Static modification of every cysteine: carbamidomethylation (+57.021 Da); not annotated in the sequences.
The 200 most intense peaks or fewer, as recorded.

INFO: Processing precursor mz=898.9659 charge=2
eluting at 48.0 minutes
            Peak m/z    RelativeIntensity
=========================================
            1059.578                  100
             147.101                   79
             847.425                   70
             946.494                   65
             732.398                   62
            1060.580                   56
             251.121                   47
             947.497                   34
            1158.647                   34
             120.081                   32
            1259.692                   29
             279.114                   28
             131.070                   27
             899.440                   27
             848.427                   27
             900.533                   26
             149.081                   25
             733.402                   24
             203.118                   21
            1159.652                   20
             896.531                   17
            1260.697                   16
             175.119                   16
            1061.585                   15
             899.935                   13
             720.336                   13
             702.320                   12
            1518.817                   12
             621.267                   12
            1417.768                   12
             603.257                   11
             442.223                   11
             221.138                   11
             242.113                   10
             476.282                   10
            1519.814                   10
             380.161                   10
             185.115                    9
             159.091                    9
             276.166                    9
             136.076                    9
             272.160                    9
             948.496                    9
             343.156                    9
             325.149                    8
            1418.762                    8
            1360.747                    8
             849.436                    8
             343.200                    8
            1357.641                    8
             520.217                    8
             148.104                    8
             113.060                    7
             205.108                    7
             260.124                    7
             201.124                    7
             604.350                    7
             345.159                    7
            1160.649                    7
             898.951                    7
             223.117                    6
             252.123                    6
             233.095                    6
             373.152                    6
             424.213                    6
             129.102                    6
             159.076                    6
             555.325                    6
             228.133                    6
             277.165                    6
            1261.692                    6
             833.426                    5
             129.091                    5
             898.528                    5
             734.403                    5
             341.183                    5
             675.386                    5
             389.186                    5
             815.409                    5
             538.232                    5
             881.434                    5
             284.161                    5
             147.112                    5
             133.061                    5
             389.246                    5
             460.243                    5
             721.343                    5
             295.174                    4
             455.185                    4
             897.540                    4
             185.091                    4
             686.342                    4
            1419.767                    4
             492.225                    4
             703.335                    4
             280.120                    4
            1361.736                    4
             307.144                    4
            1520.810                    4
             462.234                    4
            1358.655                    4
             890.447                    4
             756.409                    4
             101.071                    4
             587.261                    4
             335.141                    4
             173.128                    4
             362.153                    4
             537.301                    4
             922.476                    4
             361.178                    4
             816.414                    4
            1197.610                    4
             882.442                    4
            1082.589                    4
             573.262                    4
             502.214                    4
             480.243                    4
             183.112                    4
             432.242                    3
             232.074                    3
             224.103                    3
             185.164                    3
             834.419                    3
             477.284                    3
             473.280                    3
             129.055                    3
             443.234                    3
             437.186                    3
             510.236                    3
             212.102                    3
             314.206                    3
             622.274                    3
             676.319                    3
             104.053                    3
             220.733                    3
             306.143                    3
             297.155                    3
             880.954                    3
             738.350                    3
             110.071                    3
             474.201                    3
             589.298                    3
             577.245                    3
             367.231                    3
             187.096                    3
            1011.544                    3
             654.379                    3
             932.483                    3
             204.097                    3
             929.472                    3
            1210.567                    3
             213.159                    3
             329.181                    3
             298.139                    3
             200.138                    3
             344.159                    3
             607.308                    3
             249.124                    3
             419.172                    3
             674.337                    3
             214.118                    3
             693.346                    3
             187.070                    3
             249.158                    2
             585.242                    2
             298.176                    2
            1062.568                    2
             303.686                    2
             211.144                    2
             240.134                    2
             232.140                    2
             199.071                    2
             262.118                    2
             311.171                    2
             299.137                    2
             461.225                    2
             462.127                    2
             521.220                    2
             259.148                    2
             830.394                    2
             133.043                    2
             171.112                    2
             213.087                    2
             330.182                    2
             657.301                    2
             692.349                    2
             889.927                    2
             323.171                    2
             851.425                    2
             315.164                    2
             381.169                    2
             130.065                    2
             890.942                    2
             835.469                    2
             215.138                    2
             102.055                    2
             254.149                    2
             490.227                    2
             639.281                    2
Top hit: FMTGTTVLVDGAQSLTR (very high, 99%)
PTMs: none | Molecular formula: C77H129N21O26S | Theoretical neutral mass: 1795.9138 Da | Cleavages seen: 15 of 16 | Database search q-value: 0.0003 | Measured neutral mass: 1795.917 Da | Residues the ladder does not order: F1-M2
Identified fragments: 101.071 immonium Q, 104.053 immonium M, 120.081 immonium F, 159.076 int. TG, 173.128 int. TV-CO, 175.119 y1, 183.112 int. TV-H2O, 185.164 int. VL-CO, 201.124 int. TV, 213.159 int. VL, 215.138 int. LT, 233.095 int. MT, 242.113 int. TGT-H2O, 251.121 a2, 252.123 a2 M+1, 260.124 int. TGT, 276.166 y2, 279.114 b2, 280.120 b2 M+1, 311.171 int. QSL-H2O, 314.206 int. TVL, 329.181 int. QSL, 362.153 b3-H2O, 380.161 b3, 389.246 y3, 419.172 b4-H2O, 424.213 y8(2+), 437.186 b4, 476.282 y4, 477.284 y4 M+1, 510.236 a5, 520.217 b5-H2O, 521.220 b5-H2O M+1, 538.232 b5, 604.350 y5, 621.267 b6-H2O, 622.274 b6-H2O M+1, 639.281 b6, 675.386 y6, 720.336 b7-H2O, 721.343 b7-H2O M+1, 732.398 y7, 733.402 y7 M+1, 734.403 y7 M+2, 738.350 b7, 830.394 y8-NH3, 833.426 b8-H2O, 847.425 y8, 848.427 y8 M+1, 849.436 y8 M+2, 851.425 b8, 890.447 precursor-NH3(2+), 890.942 precursor-NH3(2+) M+1, 929.472 y9-NH3, 932.483 b9-H2O, 946.494 y9, 947.497 y9 M+1, 948.496 y9 M+2, 1059.578 y10, 1060.580 y10 M+1, 1061.585 y10 M+2, 1158.647 y11, 1159.652 y11 M+1, 1160.649 y11 M+2, 1259.692 y12, 1260.697 y12 M+1, 1261.692 y12 M+2, 1360.747 y13, 1417.768 y14, 1418.762 y14 M+1, 1419.767 y14 M+2, 1518.817 y15, 1519.814 y15 M+1, 1520.810 y15 M+2

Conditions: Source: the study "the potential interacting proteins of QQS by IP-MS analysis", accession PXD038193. The sample analysed here came from Arabidopsis thaliana. Digest: trypsin. The mass spectrometer used was LTQ, with HCD as the fragmentation method.